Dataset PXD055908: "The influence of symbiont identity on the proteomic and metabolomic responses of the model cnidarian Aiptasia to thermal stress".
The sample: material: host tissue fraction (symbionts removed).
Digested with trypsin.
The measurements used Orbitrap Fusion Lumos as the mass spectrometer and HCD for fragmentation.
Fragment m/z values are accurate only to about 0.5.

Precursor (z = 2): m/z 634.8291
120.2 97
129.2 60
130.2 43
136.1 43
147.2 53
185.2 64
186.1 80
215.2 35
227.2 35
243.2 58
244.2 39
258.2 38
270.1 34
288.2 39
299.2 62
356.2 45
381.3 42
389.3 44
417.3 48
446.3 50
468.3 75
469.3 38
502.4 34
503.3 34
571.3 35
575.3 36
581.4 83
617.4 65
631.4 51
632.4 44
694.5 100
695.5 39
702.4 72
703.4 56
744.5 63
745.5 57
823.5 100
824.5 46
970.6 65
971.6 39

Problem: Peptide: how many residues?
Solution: The peptide has 11 residues.

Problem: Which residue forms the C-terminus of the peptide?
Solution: K, that is, lysine.

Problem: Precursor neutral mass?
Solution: Taking the proton mass 1.00728 off the m/z and then multiplying by 2 gives 1267.644 Da.

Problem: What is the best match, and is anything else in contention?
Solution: [Acetyl]-AANFEILSSFK
Posterior probability: 99%
Other possibilities: none found

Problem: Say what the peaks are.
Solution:
| m/z | ion |
|---|---|
| 120.2 | imm(F) |
| 129.2 | y1-H2O+ |
| 147.2 | y1+ |
| 185.2 | b2+ |
| 299.2 | b3+ |
| 381.3 | y3+ |
| 446.3 | b4+ |
| 468.3 | y4+ |
| 575.3 | b5+ |
| 581.4 | y5+ |
| 694.5 | y6+ |
| 695.5 | y6+ iso1 |
| 823.5 | y7+ |
| 824.5 | y7+ iso1 |
| 970.6 | y8+ |
| 971.6 | y8+ iso1 |

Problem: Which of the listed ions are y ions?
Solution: y1, y3, y4, y5, y6, y7 and y8.

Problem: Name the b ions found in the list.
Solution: b2, b3, b4 and b5.